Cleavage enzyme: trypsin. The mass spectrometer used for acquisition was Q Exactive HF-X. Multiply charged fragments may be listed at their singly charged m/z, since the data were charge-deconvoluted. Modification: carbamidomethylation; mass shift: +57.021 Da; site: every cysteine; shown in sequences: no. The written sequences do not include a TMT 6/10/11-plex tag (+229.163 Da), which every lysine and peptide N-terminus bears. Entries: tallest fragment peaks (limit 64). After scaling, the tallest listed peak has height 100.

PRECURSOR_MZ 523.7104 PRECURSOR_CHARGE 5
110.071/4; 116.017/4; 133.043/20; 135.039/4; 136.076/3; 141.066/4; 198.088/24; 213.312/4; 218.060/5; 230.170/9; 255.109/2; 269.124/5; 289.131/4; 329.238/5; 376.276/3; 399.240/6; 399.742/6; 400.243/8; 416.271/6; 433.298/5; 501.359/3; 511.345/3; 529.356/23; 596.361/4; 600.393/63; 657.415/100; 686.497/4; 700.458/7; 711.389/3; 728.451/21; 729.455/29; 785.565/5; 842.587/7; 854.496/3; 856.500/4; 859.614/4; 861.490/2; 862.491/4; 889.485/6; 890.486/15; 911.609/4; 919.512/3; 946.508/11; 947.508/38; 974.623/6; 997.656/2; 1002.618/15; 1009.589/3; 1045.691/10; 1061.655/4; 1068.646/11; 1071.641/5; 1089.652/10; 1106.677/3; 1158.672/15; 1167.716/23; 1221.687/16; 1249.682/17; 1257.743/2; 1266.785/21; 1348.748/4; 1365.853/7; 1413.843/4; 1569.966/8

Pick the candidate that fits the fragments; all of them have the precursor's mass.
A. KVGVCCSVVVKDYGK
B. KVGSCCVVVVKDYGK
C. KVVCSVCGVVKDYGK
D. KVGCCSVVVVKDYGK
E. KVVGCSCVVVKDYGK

Answer E: KVVGCSCVVVKDYGK.

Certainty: firm
Matched peaks:
m/z 133.043: C(cam) immonium
m/z 136.076: Y immonium
m/z 230.170: cleaved tag
m/z 376.276: y_1
m/z 416.271: y_2-NH3
m/z 433.298: y_2
m/z 596.361: y_3
m/z 686.497: b_2
m/z 711.389: y_4
m/z 785.565: b_3
m/z 842.587: b_4
m/z 974.623: a_5
m/z 1002.618: b_5
m/z 1061.655: a_6
m/z 1068.646: y_5
m/z 1071.641: b_6-H2O
m/z 1089.652: b_6
m/z 1167.716: y_6
m/z 1221.687: a_7
m/z 1249.682: b_7
m/z 1266.785: y_7
m/z 1348.748: b_8
m/z 1365.853: y_8